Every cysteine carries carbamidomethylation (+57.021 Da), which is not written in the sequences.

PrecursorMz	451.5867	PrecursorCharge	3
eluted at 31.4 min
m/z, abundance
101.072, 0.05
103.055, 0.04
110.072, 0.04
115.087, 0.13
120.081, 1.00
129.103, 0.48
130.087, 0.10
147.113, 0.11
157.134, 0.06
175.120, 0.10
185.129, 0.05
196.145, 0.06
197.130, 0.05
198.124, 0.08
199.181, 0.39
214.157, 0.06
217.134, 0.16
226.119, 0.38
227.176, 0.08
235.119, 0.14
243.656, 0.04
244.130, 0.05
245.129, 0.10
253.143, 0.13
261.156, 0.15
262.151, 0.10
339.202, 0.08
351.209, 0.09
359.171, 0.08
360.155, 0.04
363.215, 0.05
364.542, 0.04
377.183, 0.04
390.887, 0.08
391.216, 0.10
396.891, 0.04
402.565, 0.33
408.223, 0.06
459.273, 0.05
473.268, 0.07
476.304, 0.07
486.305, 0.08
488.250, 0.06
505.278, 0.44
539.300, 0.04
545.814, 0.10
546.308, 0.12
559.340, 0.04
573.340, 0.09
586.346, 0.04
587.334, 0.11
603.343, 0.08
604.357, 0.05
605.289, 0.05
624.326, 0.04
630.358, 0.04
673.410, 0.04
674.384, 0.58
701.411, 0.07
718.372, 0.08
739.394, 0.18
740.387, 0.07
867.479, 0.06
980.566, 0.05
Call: FPQIKPHPFNK
ID confidence: 99%
Mods: none; Theoretical neutral mass: 1351.7401 Da; Share of listed intensity explained: 52%; Backbone bonds with an ion: 9 of 10; Source protein: Protein kinase domain-containing protein (FUG_LOCUS122030, A0A2H3HJG0); Protein positions: 272-282; Species: Gibberella zeae; Stretches of unproven order: P6-H7
Ion assignments:
imm. Q	101.07
imm. H	110.07
imm. F	120.08
y1-H2O+	129.10
y1-NH3+	130.09
y1+	147.11
a2+	217.13
y2-NH3+	244.13
b2+	245.13
y4++	253.14
y2+	261.16
int. PQI	339.20
int. PFN	359.17
int. KPH	363.22
y10+++	402.57
y3+	408.22
b8++	473.27
y4-NH3+	488.25
y4+	505.28
y9-NH3++	546.31
y10++	603.34
int. PQIKPH	701.41
y6+	739.39
y7+	867.48
y8+	980.57

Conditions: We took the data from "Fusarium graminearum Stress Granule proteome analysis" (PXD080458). The sample analysed here came from Fusarium graminearum. The study characterises heat shock-induced stress granule-like structures in the wheat pathogen Fusarium graminearum, using purification followed by RNA-seq and proteomics. Proteins in the stress granule-enriched fraction were compared with whole-cell lysate under heat shock to find putative stress granule components, such as the mRNA export factor FgYra1. Stress granule-enriched fraction separated by SDS-PAGE; bands excised and trypsin digested; EASY-nLC-1000 with PepMap C18, 90 min gradient; Q Exactive, positive mode, data-dependent top-10 HCD. Conditions of this sample: extract: stress granule-enriched fraction. For digestion, trypsin was used. The experiment used Q Exactive as its mass spectrometer.